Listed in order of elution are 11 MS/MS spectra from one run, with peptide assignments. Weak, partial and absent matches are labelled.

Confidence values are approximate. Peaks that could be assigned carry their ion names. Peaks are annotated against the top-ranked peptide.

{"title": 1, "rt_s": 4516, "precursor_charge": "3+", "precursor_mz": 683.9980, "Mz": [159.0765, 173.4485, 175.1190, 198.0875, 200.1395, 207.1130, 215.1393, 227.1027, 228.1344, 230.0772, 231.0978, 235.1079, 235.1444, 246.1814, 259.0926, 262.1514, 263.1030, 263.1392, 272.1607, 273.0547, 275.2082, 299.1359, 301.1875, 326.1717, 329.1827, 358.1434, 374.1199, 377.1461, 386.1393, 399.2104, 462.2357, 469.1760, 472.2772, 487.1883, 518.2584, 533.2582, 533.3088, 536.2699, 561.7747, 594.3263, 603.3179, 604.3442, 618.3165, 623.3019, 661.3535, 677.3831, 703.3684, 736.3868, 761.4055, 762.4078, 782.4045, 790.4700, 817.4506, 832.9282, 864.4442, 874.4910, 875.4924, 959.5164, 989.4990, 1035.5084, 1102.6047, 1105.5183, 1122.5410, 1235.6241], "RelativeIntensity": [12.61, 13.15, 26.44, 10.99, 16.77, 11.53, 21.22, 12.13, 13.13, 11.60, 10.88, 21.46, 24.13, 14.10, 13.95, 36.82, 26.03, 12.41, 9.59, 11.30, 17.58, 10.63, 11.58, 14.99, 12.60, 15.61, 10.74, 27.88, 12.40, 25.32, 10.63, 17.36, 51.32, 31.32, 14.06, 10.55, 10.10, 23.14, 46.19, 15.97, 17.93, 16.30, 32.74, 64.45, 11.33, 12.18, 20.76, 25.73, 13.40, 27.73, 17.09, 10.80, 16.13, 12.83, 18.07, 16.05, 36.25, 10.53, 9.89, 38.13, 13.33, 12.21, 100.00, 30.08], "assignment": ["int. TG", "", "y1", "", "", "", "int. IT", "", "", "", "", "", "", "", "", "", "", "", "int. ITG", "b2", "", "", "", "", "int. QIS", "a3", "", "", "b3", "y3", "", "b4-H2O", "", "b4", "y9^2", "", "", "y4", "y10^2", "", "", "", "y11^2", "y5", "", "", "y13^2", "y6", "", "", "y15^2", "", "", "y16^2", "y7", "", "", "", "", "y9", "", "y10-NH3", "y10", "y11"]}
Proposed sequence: C(pyrocam)EITGTGLISGNQISHSHR [likely]

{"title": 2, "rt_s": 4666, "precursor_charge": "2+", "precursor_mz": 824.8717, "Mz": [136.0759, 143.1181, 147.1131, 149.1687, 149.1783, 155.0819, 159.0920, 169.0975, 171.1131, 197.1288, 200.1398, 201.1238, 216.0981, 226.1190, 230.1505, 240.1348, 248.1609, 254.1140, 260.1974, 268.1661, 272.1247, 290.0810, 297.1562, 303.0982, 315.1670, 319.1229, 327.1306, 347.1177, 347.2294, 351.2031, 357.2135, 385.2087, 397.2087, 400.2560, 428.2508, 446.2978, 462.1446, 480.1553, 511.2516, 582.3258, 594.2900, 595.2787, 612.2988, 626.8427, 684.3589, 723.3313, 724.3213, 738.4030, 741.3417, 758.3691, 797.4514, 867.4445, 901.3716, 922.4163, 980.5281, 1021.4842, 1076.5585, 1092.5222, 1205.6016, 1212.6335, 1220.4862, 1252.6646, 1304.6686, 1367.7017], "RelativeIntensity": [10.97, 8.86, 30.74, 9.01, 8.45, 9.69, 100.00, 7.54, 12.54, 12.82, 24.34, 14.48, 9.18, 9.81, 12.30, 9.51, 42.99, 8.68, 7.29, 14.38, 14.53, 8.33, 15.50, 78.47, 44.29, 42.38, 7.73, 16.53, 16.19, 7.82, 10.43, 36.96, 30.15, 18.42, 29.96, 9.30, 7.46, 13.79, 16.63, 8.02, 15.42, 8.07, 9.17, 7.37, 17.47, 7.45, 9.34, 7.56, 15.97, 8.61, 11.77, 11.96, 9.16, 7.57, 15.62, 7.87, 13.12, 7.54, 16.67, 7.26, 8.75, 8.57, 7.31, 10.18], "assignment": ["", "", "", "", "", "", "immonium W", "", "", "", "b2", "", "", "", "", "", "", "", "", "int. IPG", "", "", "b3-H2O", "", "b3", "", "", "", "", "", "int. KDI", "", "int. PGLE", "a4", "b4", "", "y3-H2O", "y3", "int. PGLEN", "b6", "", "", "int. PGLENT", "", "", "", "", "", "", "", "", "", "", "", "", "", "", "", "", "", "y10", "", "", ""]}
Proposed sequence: AKDIPGLENTEC(cam)WD as its M+1 isotope [likely]

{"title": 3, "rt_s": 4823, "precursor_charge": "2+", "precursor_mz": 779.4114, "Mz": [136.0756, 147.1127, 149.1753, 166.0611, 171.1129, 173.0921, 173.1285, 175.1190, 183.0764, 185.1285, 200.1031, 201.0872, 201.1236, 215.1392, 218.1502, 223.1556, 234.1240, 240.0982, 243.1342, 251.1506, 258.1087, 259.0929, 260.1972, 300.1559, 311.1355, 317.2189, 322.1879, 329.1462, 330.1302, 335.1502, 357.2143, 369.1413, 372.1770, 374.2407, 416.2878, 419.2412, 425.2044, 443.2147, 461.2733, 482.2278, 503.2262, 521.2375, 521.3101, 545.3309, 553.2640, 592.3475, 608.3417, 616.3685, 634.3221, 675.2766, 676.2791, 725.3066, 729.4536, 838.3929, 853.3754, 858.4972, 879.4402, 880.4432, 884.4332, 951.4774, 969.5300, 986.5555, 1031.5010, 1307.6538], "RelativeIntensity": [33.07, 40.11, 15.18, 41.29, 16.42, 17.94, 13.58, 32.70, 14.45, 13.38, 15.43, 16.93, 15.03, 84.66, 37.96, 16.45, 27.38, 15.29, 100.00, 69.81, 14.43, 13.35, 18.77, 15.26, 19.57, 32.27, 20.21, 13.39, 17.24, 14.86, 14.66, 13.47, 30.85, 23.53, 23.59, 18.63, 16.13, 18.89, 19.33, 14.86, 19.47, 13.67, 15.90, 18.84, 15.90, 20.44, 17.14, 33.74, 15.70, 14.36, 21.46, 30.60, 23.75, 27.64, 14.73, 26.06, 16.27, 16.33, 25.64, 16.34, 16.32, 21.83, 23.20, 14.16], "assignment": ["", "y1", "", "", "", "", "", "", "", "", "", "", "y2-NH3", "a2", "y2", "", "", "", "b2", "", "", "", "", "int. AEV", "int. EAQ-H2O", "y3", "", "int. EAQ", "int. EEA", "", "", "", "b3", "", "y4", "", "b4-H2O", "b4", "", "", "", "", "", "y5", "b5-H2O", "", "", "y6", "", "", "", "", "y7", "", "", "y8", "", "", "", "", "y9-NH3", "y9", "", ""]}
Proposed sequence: LEEAQQELAEVVAK as its M+1 isotope [near certain]
Protein's organism: Fusobacterium nucleatum

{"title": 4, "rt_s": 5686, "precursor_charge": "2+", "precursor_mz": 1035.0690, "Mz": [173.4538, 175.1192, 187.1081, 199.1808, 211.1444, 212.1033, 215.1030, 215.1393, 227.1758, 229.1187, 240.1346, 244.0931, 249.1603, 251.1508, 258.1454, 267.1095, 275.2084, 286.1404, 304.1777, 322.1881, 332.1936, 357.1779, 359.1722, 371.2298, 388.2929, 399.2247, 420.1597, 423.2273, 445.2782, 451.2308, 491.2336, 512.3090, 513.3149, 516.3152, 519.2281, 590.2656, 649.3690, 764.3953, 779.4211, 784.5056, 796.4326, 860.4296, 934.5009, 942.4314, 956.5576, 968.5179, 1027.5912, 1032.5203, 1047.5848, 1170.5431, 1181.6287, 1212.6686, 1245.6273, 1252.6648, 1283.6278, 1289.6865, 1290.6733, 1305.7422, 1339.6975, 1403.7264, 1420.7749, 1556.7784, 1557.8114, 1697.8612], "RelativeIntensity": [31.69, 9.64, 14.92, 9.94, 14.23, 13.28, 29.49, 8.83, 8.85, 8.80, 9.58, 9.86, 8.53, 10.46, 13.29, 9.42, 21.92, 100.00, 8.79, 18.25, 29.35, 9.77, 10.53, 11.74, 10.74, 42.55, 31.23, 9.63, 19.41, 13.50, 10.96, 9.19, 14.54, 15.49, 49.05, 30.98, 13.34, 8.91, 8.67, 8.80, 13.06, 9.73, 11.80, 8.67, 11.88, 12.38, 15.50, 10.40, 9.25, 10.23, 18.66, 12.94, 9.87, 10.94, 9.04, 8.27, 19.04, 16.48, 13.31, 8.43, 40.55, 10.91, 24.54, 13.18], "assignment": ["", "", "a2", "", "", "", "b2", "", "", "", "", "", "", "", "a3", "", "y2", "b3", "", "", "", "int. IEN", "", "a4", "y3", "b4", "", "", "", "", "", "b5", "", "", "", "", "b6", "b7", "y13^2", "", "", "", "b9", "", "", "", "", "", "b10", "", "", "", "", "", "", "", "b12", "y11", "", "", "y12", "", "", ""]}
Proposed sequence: DVALIHN(deam)GIIENYVEIKK [near certain]
Protein's organism: Fusobacterium nucleatum

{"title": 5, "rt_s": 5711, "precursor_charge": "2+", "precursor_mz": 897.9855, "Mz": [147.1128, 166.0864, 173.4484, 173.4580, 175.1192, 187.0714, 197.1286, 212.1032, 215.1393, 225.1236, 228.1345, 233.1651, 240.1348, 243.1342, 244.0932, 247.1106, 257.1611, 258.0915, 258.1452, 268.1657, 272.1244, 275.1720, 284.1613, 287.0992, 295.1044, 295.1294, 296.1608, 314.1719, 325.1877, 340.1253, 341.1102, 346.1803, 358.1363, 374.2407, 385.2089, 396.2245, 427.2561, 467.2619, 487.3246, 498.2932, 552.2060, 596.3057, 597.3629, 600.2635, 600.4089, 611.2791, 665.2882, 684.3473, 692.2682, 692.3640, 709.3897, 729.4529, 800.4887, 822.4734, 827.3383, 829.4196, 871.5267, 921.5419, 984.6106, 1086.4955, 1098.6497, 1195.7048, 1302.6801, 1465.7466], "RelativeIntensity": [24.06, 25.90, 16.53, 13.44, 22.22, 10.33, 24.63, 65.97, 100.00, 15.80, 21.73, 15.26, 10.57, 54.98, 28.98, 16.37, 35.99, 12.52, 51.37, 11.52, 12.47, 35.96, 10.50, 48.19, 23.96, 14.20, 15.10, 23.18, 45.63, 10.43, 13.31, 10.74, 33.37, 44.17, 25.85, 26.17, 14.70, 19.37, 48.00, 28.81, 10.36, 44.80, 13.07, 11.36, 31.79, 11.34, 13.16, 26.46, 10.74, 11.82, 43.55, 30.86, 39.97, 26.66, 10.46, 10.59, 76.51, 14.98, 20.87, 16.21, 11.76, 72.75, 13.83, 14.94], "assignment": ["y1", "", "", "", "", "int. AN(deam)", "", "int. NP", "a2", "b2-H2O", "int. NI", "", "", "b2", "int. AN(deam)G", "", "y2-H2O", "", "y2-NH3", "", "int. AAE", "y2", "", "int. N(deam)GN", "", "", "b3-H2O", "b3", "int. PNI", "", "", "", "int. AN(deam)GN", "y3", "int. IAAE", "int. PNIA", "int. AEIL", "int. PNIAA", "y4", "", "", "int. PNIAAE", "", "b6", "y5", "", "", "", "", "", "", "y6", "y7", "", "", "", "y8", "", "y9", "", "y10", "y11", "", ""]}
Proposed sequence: ELAN(deam)GNPNIAAEILVQK [very likely]; alternatively ELANGN(deam)PNIAAEILVQK [long shot]
The fragments leave the site open.
Protein's organism: Fusobacterium nucleatum

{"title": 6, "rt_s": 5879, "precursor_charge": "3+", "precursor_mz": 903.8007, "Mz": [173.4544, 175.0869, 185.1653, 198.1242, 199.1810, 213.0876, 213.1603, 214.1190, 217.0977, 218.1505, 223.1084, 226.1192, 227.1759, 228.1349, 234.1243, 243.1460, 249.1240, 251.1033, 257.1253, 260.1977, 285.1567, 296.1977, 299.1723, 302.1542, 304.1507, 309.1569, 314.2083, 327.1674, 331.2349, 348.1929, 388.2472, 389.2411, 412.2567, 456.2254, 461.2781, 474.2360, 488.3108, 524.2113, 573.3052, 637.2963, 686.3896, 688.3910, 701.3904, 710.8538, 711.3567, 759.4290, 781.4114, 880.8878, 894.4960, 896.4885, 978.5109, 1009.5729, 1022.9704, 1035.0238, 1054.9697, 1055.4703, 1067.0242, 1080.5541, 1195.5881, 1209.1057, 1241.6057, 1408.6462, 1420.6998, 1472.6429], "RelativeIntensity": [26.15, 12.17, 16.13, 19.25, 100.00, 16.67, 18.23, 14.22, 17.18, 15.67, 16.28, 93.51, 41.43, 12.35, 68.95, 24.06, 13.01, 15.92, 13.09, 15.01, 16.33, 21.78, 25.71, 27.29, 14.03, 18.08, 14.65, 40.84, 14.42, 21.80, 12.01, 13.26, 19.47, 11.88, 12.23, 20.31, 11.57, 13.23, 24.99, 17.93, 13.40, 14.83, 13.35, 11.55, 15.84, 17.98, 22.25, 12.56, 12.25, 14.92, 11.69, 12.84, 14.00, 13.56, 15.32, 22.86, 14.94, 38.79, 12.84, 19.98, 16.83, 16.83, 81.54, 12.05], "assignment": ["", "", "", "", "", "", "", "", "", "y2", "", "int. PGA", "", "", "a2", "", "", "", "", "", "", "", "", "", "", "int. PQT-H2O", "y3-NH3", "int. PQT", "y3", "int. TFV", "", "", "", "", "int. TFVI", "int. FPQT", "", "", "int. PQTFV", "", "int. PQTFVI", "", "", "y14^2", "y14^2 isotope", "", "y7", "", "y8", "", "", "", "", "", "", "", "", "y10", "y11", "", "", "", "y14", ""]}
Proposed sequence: NFPQTFVIVNKPGADGEIGYTELAK as its M+1 isotope [toss-up]; alternatively NFPQTFVIVN(deam)KPGADGEIGYTELAK [long shot]; alternatively N(deam)FPQTFVIVNKPGADGEIGYTELAK [long shot]
Protein's organism: Fusobacterium nucleatum

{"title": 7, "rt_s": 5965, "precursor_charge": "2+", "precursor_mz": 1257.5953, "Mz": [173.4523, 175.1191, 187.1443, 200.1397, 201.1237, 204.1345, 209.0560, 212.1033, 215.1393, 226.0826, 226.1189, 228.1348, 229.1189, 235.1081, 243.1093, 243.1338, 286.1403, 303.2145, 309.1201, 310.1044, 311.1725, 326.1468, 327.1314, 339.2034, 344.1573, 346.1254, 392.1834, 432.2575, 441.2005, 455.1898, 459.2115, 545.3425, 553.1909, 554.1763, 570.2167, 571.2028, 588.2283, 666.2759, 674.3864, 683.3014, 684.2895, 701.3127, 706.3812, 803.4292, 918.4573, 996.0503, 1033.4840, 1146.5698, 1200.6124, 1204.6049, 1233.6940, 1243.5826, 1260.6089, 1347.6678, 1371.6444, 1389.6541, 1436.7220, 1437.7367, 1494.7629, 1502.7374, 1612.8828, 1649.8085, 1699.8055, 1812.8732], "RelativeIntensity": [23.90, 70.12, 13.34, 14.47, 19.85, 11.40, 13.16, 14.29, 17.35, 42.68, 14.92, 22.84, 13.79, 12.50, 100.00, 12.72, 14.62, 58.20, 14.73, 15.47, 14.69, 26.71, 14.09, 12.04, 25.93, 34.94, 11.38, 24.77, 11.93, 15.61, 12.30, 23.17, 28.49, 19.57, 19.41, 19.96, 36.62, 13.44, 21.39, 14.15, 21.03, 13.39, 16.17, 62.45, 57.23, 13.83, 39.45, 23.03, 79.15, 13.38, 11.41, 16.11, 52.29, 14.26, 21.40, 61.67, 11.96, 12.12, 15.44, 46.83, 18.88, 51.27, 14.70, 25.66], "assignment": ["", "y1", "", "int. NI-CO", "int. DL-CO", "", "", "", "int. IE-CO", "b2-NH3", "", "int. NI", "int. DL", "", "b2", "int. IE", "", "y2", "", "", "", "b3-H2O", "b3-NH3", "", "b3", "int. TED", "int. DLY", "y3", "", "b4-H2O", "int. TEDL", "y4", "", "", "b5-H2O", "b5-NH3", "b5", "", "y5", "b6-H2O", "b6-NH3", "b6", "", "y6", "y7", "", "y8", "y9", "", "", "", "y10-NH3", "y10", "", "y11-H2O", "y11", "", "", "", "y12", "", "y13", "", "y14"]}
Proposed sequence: NQTEDLYFIENIDDEEIEKR as its M+1 isotope [near certain]
Protein's organism: Fusobacterium nucleatum

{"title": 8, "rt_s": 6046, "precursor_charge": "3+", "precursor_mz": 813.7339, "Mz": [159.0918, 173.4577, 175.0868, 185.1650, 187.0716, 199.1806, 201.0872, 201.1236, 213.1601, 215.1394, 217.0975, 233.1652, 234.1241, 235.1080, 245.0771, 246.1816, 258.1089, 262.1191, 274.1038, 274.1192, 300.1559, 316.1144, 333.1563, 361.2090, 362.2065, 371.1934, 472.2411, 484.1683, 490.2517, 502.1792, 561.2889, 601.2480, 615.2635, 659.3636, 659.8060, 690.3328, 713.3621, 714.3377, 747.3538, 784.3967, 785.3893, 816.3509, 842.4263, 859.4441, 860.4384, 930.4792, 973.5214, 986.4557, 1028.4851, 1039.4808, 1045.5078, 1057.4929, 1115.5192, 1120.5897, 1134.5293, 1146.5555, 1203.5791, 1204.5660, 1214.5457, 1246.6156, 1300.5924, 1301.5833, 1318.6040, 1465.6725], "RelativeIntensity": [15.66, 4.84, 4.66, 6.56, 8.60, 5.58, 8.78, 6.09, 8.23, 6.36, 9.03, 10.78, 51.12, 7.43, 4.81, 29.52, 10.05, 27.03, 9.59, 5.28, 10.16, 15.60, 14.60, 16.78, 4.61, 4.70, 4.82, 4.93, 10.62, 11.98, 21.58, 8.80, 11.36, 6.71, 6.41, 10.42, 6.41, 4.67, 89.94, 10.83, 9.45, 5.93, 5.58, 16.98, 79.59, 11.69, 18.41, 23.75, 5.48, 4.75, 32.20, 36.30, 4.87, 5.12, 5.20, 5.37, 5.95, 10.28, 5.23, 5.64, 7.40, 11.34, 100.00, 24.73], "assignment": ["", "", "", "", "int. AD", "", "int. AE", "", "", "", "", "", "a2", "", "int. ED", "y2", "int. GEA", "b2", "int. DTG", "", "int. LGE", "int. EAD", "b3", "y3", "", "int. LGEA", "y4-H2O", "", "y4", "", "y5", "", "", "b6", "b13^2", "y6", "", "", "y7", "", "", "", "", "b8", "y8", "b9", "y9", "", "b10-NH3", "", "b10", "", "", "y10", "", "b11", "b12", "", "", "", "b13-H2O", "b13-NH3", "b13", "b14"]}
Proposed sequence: NFAGLRAEADTGDFILGEAEDVK as its M+1 isotope [near certain]
Protein's organism: Fusobacterium nucleatum

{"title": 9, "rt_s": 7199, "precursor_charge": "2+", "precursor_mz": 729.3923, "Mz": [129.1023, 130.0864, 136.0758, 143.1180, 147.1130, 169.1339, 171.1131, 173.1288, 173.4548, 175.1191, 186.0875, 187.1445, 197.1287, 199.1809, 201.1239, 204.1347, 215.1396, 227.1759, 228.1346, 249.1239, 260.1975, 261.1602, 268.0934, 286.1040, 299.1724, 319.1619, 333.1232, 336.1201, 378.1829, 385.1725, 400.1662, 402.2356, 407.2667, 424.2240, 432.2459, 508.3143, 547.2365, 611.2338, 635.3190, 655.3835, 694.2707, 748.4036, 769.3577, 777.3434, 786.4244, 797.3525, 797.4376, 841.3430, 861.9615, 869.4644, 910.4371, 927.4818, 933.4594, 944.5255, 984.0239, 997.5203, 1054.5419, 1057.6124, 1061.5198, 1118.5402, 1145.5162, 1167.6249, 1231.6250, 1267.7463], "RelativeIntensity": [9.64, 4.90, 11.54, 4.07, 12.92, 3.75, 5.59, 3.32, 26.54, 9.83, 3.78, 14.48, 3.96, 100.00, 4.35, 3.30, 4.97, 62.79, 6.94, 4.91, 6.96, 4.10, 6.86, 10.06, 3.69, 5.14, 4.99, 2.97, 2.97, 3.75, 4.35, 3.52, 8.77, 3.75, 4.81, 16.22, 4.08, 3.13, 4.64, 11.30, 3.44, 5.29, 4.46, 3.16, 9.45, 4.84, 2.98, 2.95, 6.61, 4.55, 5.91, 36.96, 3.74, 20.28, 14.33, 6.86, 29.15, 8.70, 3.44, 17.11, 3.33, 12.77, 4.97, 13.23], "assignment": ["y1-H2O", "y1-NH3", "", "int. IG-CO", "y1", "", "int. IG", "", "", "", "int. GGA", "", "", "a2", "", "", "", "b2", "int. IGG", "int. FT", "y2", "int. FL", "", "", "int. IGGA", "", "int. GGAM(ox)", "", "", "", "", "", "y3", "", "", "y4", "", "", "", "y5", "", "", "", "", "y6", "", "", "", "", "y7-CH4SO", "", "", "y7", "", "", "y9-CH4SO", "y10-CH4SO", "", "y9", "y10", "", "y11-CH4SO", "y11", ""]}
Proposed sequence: ILIGGAM(ox)MFTFLK [very likely]

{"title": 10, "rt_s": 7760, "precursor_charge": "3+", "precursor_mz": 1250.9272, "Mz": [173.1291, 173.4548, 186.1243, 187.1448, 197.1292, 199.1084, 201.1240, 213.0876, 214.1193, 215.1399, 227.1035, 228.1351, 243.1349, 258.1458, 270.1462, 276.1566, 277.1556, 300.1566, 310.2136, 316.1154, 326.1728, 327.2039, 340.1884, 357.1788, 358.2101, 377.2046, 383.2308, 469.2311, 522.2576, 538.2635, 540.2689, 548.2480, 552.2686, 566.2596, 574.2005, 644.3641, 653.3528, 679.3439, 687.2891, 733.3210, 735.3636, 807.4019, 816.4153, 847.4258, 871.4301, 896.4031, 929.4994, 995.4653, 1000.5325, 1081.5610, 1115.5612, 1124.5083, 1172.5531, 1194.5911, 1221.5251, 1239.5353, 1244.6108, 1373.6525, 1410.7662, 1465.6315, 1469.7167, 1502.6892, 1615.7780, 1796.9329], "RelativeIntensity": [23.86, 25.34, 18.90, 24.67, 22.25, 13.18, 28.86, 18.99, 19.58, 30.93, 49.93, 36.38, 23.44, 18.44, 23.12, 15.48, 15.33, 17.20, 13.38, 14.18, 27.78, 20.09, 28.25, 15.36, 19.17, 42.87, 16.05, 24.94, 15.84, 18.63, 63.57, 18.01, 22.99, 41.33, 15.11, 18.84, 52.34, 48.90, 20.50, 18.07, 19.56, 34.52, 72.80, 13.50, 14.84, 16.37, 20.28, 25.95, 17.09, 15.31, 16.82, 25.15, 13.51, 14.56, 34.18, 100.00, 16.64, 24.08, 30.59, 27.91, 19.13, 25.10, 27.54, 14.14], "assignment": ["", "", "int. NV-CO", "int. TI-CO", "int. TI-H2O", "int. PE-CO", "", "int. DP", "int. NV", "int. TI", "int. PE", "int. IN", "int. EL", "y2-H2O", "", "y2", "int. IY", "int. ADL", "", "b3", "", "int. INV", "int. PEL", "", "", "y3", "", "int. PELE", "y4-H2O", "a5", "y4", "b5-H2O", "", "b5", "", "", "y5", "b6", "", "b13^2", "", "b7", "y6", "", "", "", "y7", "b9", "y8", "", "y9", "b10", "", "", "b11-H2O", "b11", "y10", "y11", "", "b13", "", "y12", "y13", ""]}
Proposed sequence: EADLHIQGMEDPELETINVIEEEDAIYLYTEK as its M+1 isotope [very likely]; alternatively EADLHIQGMEDPELETIN(deam)VIEEEDAIYLYTEK [long shot]
The 1 Da shift has two readings: isotope or deamidation.
Protein's organism: Fusobacterium nucleatum

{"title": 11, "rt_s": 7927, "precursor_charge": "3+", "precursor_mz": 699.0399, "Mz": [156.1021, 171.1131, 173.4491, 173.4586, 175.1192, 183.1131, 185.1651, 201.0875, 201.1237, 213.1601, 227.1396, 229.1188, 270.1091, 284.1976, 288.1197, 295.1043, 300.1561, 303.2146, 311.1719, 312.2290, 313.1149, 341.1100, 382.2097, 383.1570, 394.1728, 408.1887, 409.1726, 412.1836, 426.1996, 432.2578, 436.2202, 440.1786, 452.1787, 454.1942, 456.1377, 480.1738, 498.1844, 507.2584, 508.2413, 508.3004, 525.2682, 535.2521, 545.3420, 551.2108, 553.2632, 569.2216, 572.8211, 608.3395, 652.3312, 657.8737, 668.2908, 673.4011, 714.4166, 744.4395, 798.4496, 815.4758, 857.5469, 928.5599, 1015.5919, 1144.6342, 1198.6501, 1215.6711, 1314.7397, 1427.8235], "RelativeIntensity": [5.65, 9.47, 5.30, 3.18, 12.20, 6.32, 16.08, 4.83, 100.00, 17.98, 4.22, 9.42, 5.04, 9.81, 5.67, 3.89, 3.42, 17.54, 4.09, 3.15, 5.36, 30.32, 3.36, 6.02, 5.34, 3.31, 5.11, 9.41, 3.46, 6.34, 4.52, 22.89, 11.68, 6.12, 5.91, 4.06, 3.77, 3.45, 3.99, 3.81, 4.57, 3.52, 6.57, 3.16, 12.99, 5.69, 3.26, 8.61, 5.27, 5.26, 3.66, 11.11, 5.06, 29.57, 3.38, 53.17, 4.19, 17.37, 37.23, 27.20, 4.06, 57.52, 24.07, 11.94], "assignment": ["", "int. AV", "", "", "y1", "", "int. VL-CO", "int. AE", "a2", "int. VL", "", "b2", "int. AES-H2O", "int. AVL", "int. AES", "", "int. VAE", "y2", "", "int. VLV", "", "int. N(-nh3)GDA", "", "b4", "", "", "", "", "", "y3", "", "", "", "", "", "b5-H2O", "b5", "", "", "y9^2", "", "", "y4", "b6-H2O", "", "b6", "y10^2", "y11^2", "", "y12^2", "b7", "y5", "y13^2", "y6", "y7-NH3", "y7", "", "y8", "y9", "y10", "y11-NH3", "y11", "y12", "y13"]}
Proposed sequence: DLN(-nh3)GDAVLVAESIAAQIEKR [likely]

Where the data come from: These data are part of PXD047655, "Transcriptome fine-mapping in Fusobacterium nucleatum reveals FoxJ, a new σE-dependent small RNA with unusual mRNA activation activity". The biological source of the sample is Fusobacterium nucleatum subsp. nucleatum ATCC 23726. Conditions of this sample: strain: ATCC 23726; material: cells; genome: NZ_CP028109.1. The proteins underwent trypsin digestion. Recorded with HCD fragmentation (instrument: Orbitrap Fusion).